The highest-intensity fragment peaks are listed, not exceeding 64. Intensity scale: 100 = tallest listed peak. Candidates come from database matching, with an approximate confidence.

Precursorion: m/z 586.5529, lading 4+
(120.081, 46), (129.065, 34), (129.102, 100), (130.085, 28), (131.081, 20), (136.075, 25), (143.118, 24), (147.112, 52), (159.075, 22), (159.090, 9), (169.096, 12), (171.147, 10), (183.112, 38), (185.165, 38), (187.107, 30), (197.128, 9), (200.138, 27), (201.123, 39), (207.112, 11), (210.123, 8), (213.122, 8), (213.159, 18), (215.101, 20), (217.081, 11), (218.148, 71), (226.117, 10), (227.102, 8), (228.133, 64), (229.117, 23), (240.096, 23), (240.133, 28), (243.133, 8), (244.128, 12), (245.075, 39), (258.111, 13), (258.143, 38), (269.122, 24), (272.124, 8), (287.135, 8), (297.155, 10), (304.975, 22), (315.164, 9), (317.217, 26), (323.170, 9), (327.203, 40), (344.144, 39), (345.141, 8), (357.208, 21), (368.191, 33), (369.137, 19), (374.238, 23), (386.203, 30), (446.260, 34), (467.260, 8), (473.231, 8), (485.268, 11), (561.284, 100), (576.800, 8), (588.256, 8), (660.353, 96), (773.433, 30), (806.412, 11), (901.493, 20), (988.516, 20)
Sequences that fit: {"GAVSAVQQELDKESGALVDEVAK": "confident"}
PTMs: none
Elemental formula: C99H167N27O38
Theoretical neutral mass: 2342.1965 Da
Mass error: -6.0 ppm
Intensity explained: 73%
Bond coverage: 14 of 22
Taxon: Mus musculus
Precursor neutral mass: 2342.182 Da
Residues whose order the peaks leave open: G1-A2, Q7-E13, G15-A16
Assignments:
mz,ion
147.11,y1
218.15,y2
317.22,y3
446.26,y4
561.28,y5
660.35,y6
773.43,y7
901.49,y9
988.52,y10
129.07,b2
228.13,b3
315.16,b4
386.20,b5
485.27,b6
129.10,y1-H2O
130.09,y1-NH3
201.12,y2-NH3
210.12,b3-H2O
297.16,b4-H2O
368.19,b5-H2O
467.26,b6-H2O
200.14,a3
131.08,int(SA-CO)
159.08,int(SA)
169.10,int(VS-H2O)
185.17,int(LV-CO)
187.11,int(VS)
213.16,int(LV)
215.10,int(VD)
217.08,int(ES)
229.12,int(LD)
240.13,int(KE-H2O)
243.13,int(EL)
244.13,int(DK)
245.08,int(DE)
258.14,int(KE)
344.14,int(VDE)
345.14,int(ESGA)

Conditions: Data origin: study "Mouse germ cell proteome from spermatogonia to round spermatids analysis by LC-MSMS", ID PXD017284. The sample analysed here came from Mus musculus. Sample details: material: male germ cells; fraction: fraction 1. Enzyme used for proteolysis: trypsin. Precursors were fragmented using HCD; instrument: Q Exactive HF.